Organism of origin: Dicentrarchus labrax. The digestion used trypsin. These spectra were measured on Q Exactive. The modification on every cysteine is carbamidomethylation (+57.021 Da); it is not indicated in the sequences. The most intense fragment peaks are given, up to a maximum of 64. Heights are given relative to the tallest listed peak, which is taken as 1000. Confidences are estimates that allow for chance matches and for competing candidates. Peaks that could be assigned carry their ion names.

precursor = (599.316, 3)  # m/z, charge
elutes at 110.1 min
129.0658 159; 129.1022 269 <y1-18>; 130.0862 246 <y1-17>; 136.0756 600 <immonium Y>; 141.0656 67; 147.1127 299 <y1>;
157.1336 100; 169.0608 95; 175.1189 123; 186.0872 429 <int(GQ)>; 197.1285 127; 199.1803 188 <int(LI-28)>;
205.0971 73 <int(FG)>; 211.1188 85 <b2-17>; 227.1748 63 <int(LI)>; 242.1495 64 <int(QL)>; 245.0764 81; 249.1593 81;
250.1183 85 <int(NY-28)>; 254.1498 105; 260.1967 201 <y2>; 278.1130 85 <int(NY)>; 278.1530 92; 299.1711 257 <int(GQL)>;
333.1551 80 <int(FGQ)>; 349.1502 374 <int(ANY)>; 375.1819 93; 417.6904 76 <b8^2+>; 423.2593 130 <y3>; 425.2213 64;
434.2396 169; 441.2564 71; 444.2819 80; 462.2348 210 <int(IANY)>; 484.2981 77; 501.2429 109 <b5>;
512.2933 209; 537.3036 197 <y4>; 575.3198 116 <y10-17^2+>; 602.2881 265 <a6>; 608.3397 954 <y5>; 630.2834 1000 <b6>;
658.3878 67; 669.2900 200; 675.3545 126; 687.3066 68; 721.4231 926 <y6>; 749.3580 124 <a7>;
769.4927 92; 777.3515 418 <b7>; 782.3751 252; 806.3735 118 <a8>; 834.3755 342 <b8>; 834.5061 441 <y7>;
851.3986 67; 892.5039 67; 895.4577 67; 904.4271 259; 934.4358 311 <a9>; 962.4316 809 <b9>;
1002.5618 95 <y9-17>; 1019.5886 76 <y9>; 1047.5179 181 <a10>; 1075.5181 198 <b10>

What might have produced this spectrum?
1. AREGSEFGQLIANYIK (confidence 99%)

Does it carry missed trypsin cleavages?
The peptide has 1, after R2.

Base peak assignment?
The peak at m/z 630.2834 belongs to b6, i.e. the first 6 residues (AREGSE), charge 1+.

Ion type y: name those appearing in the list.
y1, y2, y3, y4, y5, y6, y7 and y9.